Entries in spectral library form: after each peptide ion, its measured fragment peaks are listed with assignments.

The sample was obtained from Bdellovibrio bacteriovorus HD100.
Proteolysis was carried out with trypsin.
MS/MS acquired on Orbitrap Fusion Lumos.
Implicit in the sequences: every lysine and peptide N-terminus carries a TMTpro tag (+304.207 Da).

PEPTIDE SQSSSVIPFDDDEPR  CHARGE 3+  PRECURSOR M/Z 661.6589
{217.13, 137} (PF-CO internal)
{226.82, 122}
{226.83, 70}
{245.13, 50} (PF internal)
{251.65, 77}
{255.14, 96} (y2-NH3)
{260.66, 39}
{272.17, 534} (y2)
{295.17, 42}
{304.17, 151}
{305.21, 40} (intact tag)
{329.68, 144}
{338.68, 52}
{364.19, 94}
{373.19, 234}
{382.20, 125}
{392.25, 104} (b1)
{401.21, 210} (y3)
{409.27, 33}
{431.73, 22}
{451.32, 46}
{475.18, 51} (PFDD internal)
{495.71, 134} (y8++)
{502.29, 34} (b2-H2O)
{516.24, 194} (y4)
{520.30, 287} (b2)
{544.20, 22}
{572.20, 22}
{579.34, 26} (a3)
{589.32, 51} (b3-H2O)
{590.21, 72} (PFDDD internal)
{607.34, 165} (b3)
{629.90, 63}
{631.27, 172} (y5)
{676.36, 113} (b4-H2O)
{694.37, 153} (b4)
{719.25, 48} (PFDDDE internal)
{745.37, 40}
{746.29, 239} (y6)
{753.40, 73} (a5)
{763.39, 741} (b5-H2O)
{781.40, 616} (b5)
{798.38, 57}
{834.46, 20}
{852.47, 149} (a6)
{862.46, 152} (b6-H2O)
{880.47, 478} (b6)
{893.36, 271} (y7)
{921.44, 12}
{965.56, 15} (a7)
{972.41, 26} (y8-H2O)
{973.39, 46} (y8-NH3)
{990.41, 1000} (y8)
{993.55, 92} (b7)
{1097.66, 14}
{1098.66, 16}
{1103.50, 80} (y9)
{1103.66, 11}
{1162.74, 11}
{1165.72, 12}
{1168.72, 15}
{1202.57, 16} (y10)
{1289.60, 12} (y11)
Assignment confidence: 99%

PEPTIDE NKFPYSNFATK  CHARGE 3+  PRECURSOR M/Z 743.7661
{226.82, 573}
{226.83, 221}
{230.17, 246}
{232.18, 66}
{233.13, 54}
{233.18, 146}
{305.21, 228} (intact tag)
{388.29, 153}
{404.28, 78}
{412.28, 150}
{419.26, 173} (b1)
{426.28, 379} (b2++)
{451.32, 518} (y1)
{485.82, 372}
{499.82, 940} (b3++)
{552.37, 634} (y2)
{615.88, 191}
{623.40, 582} (y3)
{629.88, 280} (b5++)
{659.39, 88}
{673.39, 179} (b6++)
{690.42, 59}
{694.43, 91}
{730.41, 458} (b7++)
{738.09, 156} (prec-NH3+++)
{770.47, 301} (y4)
{789.95, 258}
{803.94, 245} (b8++)
{810.49, 89}
{837.49, 130}
{838.49, 180}
{839.47, 187} (b9++)
{841.50, 161}
{843.51, 137}
{851.56, 157} (b2)
{884.51, 225} (y5)
{954.52, 90} (y6-NH3)
{963.04, 152}
{970.63, 99} (a3)
{971.55, 286} (y6)
{998.62, 304} (b3)
{1000.56, 132}
{1026.56, 155}
{1034.58, 626}
{1035.08, 1000}
{1036.58, 753}
{1134.61, 62} (y7)
{1213.66, 58} (y8-H2O)
{1231.66, 594} (y8)
{1299.69, 77}
{1325.76, 77}
{1326.78, 88}
{1328.76, 56}
{1330.75, 55}
{1331.77, 57}
{1378.72, 124} (y9)
{1459.82, 62} (b7)
{1606.88, 63} (b8)
{1891.98, 66}
{1898.00, 68}
{1907.01, 251}
{1909.01, 322}
{1915.03, 350}
{1919.04, 282}
Assignment confidence: 99%

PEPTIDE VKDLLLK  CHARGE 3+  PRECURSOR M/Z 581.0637
{226.82, 306}
{226.83, 66}
{230.17, 274}
{232.18, 52}
{233.18, 94}
{275.12, 86}
{305.21, 256} (intact tag)
{323.22, 184}
{350.22, 117}
{358.15, 54}
{376.29, 80} (a1)
{388.29, 128}
{390.30, 53}
{404.28, 140} (b1)
{418.30, 275}
{418.80, 60} (b2++)
{450.32, 68}
{451.32, 1000} (y1)
{475.32, 226}
{476.31, 472} (b3++)
{479.30, 125}
{532.85, 195} (b4++)
{538.35, 114}
{546.36, 140}
{563.36, 116}
{564.40, 209} (y2)
{589.39, 192} (b5++)
{627.38, 106}
{636.39, 122}
{637.40, 285}
{645.93, 154} (b6++)
{660.43, 101}
{661.38, 527}
{669.45, 98} (y6++)
{677.49, 131} (y3)
{687.90, 104}
{731.47, 131}
{732.42, 462}
{784.47, 122}
{790.52, 463}
{791.02, 949}
{792.53, 916}
{828.96, 59}
{831.49, 224}
{904.56, 58}
{905.60, 81} (y5)
{933.50, 67}
{934.50, 131}
{944.57, 50}
{1004.55, 169}
{1017.64, 85}
{1020.65, 54}
{1043.64, 56}
{1064.69, 51} (b4)
{1130.73, 50}
{1133.74, 82}
{1177.77, 84} (b5)
{1348.87, 61}
{1418.90, 218}
{1420.90, 339}
{1426.93, 451}
{1430.95, 197}
{1432.94, 92}
{1454.92, 61}
Assignment confidence: 99%